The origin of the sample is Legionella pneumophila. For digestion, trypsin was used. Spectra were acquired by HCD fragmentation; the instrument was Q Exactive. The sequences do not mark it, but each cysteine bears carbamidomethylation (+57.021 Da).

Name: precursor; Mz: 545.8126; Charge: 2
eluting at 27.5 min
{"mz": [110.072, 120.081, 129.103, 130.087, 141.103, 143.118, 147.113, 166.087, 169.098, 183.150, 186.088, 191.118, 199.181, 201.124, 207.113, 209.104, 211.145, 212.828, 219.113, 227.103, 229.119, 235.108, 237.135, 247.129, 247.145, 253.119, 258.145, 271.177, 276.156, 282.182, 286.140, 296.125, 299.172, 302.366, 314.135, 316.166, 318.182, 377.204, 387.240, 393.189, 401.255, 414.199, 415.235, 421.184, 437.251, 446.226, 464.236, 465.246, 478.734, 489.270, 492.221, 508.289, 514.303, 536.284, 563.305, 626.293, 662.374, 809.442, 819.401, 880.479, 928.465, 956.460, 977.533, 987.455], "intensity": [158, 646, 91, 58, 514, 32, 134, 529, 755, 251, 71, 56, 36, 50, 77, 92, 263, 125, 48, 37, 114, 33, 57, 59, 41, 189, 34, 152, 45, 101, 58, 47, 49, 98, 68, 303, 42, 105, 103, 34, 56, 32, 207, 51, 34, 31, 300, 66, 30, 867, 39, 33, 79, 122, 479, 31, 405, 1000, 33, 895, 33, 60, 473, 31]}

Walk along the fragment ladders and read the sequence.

Precursor record: m/z 545.8126 | charge 2+ | neutral mass 1089.611 Da.

The y series goes from the C-terminus, and its starting value is water plus a proton (19.018):
y1 147.113: +128.095 = K
y2 276.156: +129.043 = E
y3 377.204: +101.048 = T
y4 464.236: +87.032 = S
y5 563.305: +99.069 = V
y6 662.374: +99.069 = V
y7 809.442: +147.068 = F
y8 880.479: +71.037 = A
y9 977.533: +97.054 = P
Subtracting the last y ion from MH+: 113.08 = L/I

b series from the N-terminal end, starting value H+ (1.007):
b2 211.145: +210.138 = perhaps L/I + P (order unknown)
b3 282.182: +71.037 = A

The matched peptide reads IPAFVVSTEK and has a calculated mass of 1089.607 Da. The steps do not tell L from I, so the letters chosen there are not shown by the ladders.

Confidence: very high
Identified fragments:
| m/z | ion |
|---|---|
| 120.081 | immonium F |
| 129.103 | y1-H2O |
| 130.087 | y1-NH3 |
| 141.103 | internal PA-CO |
| 147.113 | y1 |
| 169.098 | internal PA |
| 183.150 | a2 |
| 191.118 | internal AF-CO |
| 211.145 | b2 |
| 219.113 | internal AF |
| 247.145 | internal FV |
| 258.145 | y2-H2O |
| 276.156 | y2 |
| 282.182 | b3 |
| 316.166 | internal PAF |
| 318.182 | internal AFV |
| 377.204 | y3 |
| 415.235 | internal PAFV |
| 446.226 | y4-H2O |
| 464.236 | y4 |
| 489.270 | y9 2+ |
| 514.303 | internal PAFVV |
| 563.305 | y5 |
| 662.374 | y6 |
| 809.442 | y7 |
| 880.479 | y8 |
| 977.533 | y9 |